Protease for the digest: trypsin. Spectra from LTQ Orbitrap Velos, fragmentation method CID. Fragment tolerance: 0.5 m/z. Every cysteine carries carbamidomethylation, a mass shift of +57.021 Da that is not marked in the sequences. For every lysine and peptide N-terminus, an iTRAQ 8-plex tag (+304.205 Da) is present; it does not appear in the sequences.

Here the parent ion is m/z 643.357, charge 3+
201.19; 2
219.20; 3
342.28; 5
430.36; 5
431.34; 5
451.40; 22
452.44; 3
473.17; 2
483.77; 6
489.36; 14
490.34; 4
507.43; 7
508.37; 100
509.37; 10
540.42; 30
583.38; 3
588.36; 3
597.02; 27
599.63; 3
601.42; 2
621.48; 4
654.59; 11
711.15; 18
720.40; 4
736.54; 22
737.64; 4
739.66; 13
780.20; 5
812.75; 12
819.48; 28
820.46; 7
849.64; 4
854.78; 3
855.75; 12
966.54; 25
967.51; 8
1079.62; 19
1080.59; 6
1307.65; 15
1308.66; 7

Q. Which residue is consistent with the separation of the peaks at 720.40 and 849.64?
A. Subtraction gives 129.24, which matches the residue mass of glutamate (E) (129.04).

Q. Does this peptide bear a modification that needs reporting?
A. No.

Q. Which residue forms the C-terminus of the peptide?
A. That is lysine (K).

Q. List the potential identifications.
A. RCNENTELRK (98%)

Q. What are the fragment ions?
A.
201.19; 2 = n/a
219.20; 3 = n/a
342.28; 5 = n/a
430.36; 5 = n/a
431.34; 5 = n/a
451.40; 22 = y1
452.44; 3 = y1 iso1
473.17; 2 = n/a
483.77; 6 = n/a
489.36; 14 = n/a
490.34; 4 = n/a
507.43; 7 = n/a
508.37; 100 = n/a
509.37; 10 = n/a
540.42; 30 = b6++
583.38; 3 = n/a
588.36; 3 = y7-H2O++
597.02; 27 = n/a
599.63; 3 = n/a
601.42; 2 = n/a
621.48; 4 = b2
654.59; 11 = y8++
711.15; 18 = n/a
720.40; 4 = y3
736.54; 22 = n/a
737.64; 4 = n/a
739.66; 13 = b9++
780.20; 5 = n/a
812.75; 12 = n/a
819.48; 28 = n/a
820.46; 7 = n/a
849.64; 4 = y4
854.78; 3 = n/a
855.75; 12 = n/a
966.54; 25 = n/a
967.51; 8 = n/a
1079.62; 19 = b6
1080.59; 6 = b6 iso1
1307.65; 15 = y8
1308.66; 7 = y8 iso1

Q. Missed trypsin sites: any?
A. The missed-cleavage count is 2, with no cut after R1 and R9.